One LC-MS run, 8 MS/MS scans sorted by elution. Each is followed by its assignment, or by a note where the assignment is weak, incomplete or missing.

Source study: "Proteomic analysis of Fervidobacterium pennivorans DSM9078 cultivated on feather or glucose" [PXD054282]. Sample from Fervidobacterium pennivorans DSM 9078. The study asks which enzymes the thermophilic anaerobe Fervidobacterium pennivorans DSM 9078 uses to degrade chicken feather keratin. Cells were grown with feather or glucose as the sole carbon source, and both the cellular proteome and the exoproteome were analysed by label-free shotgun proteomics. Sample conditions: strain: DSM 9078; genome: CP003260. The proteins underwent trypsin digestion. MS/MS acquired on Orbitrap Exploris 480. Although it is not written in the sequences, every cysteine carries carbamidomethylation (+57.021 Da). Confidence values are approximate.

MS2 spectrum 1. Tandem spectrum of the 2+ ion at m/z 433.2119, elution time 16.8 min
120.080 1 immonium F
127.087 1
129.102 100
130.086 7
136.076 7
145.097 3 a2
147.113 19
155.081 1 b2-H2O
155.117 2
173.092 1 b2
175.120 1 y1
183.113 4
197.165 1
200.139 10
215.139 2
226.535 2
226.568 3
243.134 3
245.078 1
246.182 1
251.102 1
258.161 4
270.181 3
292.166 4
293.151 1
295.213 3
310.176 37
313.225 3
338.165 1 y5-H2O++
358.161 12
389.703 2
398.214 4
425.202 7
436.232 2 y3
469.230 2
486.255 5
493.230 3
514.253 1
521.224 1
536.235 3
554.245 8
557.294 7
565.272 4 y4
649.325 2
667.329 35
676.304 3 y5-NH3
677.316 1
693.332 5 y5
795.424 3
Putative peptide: ATQENFR
Confidence in the match: favoured, 65%
Also possible: none in contention
Precursor neutral mass: 864.409 Da

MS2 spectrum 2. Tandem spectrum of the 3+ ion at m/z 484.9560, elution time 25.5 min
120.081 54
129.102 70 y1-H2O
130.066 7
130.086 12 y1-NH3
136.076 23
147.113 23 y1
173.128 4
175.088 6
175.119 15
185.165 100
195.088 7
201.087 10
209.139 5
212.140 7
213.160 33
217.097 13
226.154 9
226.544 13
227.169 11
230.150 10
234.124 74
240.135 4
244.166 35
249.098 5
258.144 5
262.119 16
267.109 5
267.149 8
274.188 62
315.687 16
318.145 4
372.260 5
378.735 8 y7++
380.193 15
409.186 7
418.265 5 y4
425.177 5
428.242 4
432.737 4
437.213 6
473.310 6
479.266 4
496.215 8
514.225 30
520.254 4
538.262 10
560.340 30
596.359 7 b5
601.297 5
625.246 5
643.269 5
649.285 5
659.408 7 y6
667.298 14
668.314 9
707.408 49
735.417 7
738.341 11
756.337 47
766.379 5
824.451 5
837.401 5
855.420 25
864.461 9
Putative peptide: RKPVDTPLQTGLK
Confidence in the match: favoured, 75%
Also possible: none in contention
Precursor neutral mass: 1451.846 Da

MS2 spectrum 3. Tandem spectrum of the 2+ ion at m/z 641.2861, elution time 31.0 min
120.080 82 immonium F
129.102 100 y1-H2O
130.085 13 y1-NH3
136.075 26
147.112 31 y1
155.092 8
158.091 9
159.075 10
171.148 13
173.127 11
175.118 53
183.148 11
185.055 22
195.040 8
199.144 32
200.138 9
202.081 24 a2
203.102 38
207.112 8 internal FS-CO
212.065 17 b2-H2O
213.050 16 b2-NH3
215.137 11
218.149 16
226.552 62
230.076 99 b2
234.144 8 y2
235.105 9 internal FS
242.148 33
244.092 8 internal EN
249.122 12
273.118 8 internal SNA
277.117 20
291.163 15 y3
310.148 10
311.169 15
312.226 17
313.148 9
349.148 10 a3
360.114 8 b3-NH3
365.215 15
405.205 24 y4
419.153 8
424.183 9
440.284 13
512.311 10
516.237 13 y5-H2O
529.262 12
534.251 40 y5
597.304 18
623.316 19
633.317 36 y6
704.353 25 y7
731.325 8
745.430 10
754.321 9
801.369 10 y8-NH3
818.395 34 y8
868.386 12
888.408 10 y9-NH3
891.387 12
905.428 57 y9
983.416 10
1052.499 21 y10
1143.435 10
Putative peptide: DNFSNAVENGSK
Confidence in the match: secure, 99%
Also possible: none in contention
Modifications: none
Elemental formula: C52H80N16O22
Mass error: -4.4 ppm
Explained intensity: 53%
Source protein: phosphoribosylamine--glycine ligase (Ferpe_1968, H9UES3)
Location: 155-166
Precursor neutral mass: 1280.558 Da

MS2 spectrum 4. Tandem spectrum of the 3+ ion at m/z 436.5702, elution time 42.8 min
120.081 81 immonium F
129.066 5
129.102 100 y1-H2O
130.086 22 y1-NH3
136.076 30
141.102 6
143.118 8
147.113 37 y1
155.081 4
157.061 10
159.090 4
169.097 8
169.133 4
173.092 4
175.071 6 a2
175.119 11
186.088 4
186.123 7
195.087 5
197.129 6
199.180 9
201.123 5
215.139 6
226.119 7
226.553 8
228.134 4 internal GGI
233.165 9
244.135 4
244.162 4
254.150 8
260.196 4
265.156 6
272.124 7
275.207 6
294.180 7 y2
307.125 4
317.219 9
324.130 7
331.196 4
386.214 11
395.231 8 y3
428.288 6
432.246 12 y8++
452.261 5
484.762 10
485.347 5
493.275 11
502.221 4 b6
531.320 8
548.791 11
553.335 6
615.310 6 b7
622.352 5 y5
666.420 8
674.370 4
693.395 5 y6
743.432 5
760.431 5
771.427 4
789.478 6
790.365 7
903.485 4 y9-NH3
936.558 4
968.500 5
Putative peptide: SDGKGGIANLTFK
Confidence in the match: secure, 99%
Also possible: none in contention
Modifications: none
Elemental formula: C57H94N16O19
Mass error: +0.5 ppm
Explained intensity: 47%
Source protein: Uncharacterized protein (Ferpe_1343, H9UD27)
Location: 286-298
Precursor neutral mass: 1306.689 Da

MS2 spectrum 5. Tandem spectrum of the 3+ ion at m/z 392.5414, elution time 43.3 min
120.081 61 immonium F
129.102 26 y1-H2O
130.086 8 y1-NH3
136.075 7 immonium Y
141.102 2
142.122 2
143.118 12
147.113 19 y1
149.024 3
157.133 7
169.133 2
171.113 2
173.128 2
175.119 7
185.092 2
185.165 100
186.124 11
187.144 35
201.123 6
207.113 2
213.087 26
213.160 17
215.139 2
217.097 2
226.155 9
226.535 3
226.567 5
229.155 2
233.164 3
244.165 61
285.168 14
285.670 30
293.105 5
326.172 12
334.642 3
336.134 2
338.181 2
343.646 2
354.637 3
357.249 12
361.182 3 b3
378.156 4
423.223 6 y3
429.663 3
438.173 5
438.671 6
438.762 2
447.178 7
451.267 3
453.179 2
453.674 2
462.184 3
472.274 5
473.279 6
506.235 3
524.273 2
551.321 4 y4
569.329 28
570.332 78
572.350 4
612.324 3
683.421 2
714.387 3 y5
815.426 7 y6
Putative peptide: FNVTYKFEK
Confidence in the match: favoured, 70%
Also possible: none in contention
Precursor neutral mass: 1174.602 Da

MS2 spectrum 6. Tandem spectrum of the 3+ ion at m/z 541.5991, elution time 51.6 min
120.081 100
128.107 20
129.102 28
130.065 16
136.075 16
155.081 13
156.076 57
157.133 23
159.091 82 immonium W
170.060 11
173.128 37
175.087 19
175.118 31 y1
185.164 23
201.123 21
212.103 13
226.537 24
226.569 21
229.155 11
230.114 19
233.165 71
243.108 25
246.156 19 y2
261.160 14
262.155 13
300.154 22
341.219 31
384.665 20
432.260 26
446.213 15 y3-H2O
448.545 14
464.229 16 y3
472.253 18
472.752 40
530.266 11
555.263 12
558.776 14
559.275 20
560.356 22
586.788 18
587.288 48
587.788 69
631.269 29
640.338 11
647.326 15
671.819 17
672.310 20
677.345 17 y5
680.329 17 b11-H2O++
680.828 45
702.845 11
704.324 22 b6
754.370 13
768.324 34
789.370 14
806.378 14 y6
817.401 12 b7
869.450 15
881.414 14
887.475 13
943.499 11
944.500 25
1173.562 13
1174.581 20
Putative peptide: M(ox)LKEEGIENVW(diox)AR
Confidence in the match: uncertain, 40%
Also possible: none in contention
Precursor neutral mass: 1621.775 Da

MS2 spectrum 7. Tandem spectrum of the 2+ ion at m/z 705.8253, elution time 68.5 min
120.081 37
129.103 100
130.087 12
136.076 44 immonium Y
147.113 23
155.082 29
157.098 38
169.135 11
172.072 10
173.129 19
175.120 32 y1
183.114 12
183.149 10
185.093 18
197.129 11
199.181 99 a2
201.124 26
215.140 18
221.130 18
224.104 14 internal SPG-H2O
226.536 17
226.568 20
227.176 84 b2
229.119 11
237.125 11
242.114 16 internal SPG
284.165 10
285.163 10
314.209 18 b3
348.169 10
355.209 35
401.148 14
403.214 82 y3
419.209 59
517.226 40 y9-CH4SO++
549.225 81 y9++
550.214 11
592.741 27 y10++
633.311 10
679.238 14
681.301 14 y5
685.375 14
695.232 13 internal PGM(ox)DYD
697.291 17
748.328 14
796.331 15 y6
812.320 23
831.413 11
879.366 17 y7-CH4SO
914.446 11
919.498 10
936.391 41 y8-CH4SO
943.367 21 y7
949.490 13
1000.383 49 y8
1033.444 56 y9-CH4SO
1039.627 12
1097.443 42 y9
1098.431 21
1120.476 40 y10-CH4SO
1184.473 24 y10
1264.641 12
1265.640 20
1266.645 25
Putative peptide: LLSPGM(ox)DYDPMR
Confidence in the match: favoured, 70%
Also possible: LLSPGMDYDPM(ox)R - outside chance, 25%
Source protein: ABC-type dipeptide transport system, periplasmic component (Ferpe_1462, H9UDD8)
Location: 441-452
Precursor neutral mass: 1409.636 Da

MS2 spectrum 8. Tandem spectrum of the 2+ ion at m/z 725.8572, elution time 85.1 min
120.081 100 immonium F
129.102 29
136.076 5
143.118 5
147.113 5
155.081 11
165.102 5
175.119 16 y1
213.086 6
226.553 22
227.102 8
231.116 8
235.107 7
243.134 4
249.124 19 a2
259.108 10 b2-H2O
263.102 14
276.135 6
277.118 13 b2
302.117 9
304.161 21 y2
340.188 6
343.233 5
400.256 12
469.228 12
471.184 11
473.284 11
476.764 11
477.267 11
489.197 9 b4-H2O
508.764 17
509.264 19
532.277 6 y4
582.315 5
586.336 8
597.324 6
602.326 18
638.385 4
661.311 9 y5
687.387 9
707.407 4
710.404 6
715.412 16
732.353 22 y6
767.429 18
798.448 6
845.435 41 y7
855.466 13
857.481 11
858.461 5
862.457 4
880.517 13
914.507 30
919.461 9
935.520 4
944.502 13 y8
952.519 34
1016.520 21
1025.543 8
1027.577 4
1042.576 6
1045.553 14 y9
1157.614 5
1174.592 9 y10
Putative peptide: EFETVLAELDER
Confidence in the match: secure, 99%
Also possible: none in contention
Modifications: none
Elemental formula: C63H99N15O24
Mass error: +0.8 ppm
Explained intensity: 36%
Source protein: Uncharacterized protein (Ferpe_1916, H9UEM2)
Location: 53-64
Precursor neutral mass: 1449.700 Da